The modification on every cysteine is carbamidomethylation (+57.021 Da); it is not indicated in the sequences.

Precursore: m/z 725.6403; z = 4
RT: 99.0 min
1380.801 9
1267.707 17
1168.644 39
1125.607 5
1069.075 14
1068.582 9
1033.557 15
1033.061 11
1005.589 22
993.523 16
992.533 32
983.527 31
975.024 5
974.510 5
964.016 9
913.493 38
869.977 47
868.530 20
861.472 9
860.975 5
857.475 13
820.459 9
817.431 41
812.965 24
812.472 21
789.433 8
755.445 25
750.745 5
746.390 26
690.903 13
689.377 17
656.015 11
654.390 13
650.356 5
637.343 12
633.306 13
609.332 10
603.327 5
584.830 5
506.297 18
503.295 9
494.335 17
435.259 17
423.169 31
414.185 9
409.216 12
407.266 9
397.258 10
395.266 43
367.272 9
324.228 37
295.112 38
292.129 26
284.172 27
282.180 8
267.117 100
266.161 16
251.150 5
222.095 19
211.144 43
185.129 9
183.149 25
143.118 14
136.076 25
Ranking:
1. MYQPLLAVGTSN(+0.98)GSVLVYHLTSGLLHK - 99%
Share of listed intensity explained: 80%
Source protein: WD repeat-containing protein 11 (WDR11, Q9BZH6)
Species: Homo sapiens
Assigned peaks: 267.117 [a2]; 869.977 [y16 2+]; 395.266 [internal-PLLA]; 211.144 [internal-PL]; 817.431 [b7]; 1168.644 [y10]; 295.112 [b2]; 913.493 [y17 2+]; 324.228 [internal-PLL]; 992.533 [y19 2+]; 983.527 [y19-H2O 2+]; 423.169 [b3]; 284.172 [y2]; 292.129 [internal-YQ]; 746.390 [b6]; 136.076 [imm Y]; 183.149 [internal-PL-CO]; 755.445 [y7]; 1005.589 [y9]; 812.472 [y15 2+]; 868.530 [y8]; 494.335 [internal-PLLAV]; 1267.707 [y11]; 266.161 [y2-H2O]; 1033.557 [y20-NH3 2+]; 1069.075 [y21-NH3 2+]; 654.390 [y6]; 690.903 [y12 2+]; 633.306 [b5]; 1033.061 [y20-H2O 2+]; 609.332 [y17 3+]; 397.258 [y3]; 185.129 [internal-LA]; 861.472 [y16-NH3 2+]; 503.295 [y9 2+]; 964.016 [y18 2+]; 1380.801 [y12]; 1068.582 [y21-H2O 2+]; 789.433 [a7]; 584.830 [y10 2+]; 251.150 [internal-HL]; 1125.607 [y22-NH3 2+]; 860.975 [y16-H2O 2+]

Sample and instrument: The sample derives from Homo sapiens. The study profiles proteins AMPylated by the human Fic enzyme HYPE in mammalian cell lysate using chemoproteomic ATP analogue probes and quantitative mass spectrometry. Runs compare lysates treated with different enzyme forms, probe against natural ATP, and titration series of ATP competitor and dilution. Experimental condition: method: LC-MS/MS Q Exactive. Cleavage enzyme: trypsin. Fragmentation | HCD.